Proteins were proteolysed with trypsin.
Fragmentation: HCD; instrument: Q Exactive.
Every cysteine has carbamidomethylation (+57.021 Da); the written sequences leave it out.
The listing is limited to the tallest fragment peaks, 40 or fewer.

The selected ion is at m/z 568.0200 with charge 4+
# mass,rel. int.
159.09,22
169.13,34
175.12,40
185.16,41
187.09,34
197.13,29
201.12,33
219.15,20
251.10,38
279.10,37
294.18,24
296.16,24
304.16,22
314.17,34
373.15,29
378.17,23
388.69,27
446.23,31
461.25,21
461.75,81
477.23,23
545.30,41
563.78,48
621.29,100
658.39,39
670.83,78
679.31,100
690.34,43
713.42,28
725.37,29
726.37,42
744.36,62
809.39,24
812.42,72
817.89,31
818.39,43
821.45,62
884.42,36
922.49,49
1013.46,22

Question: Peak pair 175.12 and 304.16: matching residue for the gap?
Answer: The step is 129.04; glutamate (E) has residue mass 129.04 and matches it.

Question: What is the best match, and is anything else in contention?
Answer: AWDYVFFVDLEGHKEEER (0.99)

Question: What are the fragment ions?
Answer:
| m/z | ion |
|---|---|
| 175.12 | y1 |
| 304.16 | y2 |
| 690.34 | y5 |
| 884.42 | y7 |
| 1013.46 | y8 |
| 563.78 | y9^2+ |
| 621.29 | y10^2+ |
| 670.83 | y11^2+ |
| 744.36 | y12^2+ |
| 817.89 | y13^2+ |
| 373.15 | b3 |
| 809.39 | y6-H2O |
| 378.17 | internal-DYV |
| 159.09 | W immonium |
| 818.39 | y13^2+ isotope |